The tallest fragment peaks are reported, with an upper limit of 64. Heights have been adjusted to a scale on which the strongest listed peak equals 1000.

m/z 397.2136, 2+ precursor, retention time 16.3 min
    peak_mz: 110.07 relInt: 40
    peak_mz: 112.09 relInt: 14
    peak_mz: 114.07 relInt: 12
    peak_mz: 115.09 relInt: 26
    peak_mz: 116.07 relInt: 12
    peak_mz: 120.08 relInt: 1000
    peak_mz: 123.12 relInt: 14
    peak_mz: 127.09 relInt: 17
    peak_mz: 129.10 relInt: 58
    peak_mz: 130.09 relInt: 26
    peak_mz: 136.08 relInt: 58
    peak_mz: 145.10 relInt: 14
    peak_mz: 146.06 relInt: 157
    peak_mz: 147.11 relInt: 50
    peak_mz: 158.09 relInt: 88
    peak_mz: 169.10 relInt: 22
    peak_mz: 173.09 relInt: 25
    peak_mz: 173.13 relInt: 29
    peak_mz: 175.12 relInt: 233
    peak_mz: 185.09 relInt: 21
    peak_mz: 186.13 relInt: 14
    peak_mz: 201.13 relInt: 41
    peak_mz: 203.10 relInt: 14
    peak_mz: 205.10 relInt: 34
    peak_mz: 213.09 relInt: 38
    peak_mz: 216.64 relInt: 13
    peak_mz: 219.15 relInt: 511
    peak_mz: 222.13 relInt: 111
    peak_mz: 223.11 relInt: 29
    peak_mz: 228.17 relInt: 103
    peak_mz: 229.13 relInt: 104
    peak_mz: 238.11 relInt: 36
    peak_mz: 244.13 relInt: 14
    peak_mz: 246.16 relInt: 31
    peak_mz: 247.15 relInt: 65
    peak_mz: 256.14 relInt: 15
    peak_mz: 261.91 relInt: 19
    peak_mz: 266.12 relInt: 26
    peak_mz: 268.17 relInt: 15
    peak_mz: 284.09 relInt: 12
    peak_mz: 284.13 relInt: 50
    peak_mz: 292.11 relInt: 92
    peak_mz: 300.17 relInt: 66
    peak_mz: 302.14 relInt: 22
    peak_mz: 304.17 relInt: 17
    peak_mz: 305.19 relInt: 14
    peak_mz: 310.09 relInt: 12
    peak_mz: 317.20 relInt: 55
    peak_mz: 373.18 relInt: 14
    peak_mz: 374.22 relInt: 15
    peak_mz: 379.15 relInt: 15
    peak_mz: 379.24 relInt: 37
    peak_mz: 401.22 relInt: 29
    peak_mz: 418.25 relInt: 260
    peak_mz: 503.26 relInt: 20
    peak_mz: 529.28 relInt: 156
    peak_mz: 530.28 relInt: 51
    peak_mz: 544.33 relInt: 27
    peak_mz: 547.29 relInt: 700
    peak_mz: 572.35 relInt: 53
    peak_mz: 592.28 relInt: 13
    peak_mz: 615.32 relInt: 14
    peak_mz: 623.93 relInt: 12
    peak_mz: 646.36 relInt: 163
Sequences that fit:
- FVETAAR [99%]
Modified residues: none
Precursor mass error: -0.4 ppm
Bond coverage: 6 of 6
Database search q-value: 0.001
Species: Drosophila melanogaster
Observed mass: 792.413 Da
Stretches of unproven order: none
Annotation: 112.09 imm. R-NH3, 120.08 imm. F, 145.10 int(TA-CO), 158.09 y1-NH3, 173.09 int(TA), 175.12 y1, 219.15 a2, 246.16 y2, 247.15 b2, 284.13 int(ETA-H2O), 300.17 y3-NH3, 302.14 int(ETA), 317.20 y3, 401.22 y4-NH3, 418.25 y4, 529.28 y5-H2O, 547.29 y5, 646.36 y6

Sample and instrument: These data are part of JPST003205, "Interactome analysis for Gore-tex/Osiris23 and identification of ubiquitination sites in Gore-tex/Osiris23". Sample from Drosophila melanogaster. The sample: strain: Schneider 2 (S2) cells; material: cultured cells; medium: Sf-900II serum-free medium. Cleaved with trypsin.